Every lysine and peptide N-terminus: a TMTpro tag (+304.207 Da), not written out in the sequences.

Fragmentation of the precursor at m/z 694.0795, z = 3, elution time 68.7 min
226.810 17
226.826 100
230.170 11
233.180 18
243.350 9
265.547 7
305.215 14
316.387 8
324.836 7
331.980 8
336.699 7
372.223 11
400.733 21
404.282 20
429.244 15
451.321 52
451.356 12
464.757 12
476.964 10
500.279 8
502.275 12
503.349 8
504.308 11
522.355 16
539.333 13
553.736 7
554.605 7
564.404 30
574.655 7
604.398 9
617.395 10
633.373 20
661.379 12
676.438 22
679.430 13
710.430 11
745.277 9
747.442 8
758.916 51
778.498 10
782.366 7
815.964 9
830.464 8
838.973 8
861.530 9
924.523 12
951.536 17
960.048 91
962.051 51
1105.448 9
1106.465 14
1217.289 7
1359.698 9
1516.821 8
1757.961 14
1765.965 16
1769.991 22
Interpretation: VQEADRVSLVDLK (confidence 99%)
Chemical formula: C79[13C]14H160N20[15N]4O28; Mass error: -0.9 ppm; Share of listed intensity explained: 27%; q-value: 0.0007; From protein: Aconitate hydratase A (leuC, Q6MJJ3); Residues: 692-704; Measured neutral mass: 2079.217 Da; Residues the ladder does not order: Q2-E3, A4-D5, V7-L9
Fragment annotation: cleaved tag at 305.215, b1 at 404.282, y1 at 451.321, b6(2+) at 502.275, y2 at 564.404, y8(2+) at 617.395, b3 at 661.379, y3 at 679.430, y10(2+) at 710.430, b11(2+) at 758.916, y4 at 778.498, y12-17(2+) at 830.464, y12(2+) at 838.973, b11 at 1516.821

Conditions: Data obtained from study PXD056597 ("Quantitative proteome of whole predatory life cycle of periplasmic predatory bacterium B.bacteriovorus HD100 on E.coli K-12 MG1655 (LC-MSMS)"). The sample under study is from Bdellovibrio bacteriovorus HD100. Experimental condition: strain: HD100 and K-12 MG1655; material: cell pellet; genotype: wild type; medium: Ca/HEPES buffer. Enzyme used for proteolysis: trypsin. Data acquired on Orbitrap Fusion Lumos.